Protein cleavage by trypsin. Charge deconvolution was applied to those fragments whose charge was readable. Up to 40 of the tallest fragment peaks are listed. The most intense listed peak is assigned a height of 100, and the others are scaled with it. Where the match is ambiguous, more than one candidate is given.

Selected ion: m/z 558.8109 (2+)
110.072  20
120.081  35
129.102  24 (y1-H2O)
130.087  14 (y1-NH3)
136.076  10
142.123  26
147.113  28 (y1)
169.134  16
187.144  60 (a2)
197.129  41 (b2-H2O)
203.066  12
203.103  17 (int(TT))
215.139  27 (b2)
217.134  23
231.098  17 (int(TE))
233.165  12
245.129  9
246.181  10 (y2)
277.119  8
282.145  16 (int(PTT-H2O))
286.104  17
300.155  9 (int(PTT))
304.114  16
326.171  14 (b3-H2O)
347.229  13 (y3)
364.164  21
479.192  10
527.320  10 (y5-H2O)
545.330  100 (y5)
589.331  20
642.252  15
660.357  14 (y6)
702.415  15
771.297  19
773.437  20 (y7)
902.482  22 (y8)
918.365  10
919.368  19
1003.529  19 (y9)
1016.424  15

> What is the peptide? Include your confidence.
#1 ITELDPTTVK [99%]